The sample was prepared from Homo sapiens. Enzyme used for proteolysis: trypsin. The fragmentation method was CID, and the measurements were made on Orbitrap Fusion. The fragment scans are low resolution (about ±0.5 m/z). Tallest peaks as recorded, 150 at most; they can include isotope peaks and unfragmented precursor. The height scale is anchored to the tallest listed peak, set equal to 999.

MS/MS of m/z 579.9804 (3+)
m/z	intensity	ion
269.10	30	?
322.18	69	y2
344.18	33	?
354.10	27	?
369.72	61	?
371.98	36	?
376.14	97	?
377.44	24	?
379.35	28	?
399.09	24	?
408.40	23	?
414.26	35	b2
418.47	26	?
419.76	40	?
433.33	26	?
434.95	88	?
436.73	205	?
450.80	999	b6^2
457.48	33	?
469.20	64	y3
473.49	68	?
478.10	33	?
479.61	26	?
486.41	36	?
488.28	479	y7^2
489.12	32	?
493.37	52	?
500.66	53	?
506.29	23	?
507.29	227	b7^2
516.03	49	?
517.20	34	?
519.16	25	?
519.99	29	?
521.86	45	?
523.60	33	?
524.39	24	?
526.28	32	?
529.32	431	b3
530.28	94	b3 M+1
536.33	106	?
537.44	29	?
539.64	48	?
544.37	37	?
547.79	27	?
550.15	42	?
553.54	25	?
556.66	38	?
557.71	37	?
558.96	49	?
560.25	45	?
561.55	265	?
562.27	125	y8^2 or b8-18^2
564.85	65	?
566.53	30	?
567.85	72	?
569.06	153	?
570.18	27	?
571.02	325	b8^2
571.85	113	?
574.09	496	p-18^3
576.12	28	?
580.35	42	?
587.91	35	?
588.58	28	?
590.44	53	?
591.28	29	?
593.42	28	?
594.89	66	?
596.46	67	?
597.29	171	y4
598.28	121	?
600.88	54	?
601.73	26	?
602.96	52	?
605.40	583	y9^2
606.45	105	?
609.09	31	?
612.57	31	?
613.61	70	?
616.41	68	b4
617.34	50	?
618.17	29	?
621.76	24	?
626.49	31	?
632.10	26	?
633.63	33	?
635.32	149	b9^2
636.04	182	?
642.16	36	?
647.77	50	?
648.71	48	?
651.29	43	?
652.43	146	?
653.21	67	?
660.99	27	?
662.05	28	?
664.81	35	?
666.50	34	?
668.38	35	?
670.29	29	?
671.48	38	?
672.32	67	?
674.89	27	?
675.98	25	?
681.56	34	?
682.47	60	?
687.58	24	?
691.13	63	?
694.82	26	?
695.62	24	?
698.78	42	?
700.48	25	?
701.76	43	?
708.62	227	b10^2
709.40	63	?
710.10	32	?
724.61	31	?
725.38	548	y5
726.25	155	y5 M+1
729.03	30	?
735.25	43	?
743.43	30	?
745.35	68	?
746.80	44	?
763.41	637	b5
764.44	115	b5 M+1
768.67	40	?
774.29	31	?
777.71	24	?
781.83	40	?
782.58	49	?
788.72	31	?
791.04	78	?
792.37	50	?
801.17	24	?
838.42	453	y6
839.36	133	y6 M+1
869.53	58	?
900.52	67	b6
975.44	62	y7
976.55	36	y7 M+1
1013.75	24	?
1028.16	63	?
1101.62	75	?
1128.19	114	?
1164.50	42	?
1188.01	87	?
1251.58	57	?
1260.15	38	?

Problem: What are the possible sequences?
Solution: [+229.1629]-LADSFHLQQFFR
Confidence: confident
Could also be: none

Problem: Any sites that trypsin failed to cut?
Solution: Count: 0.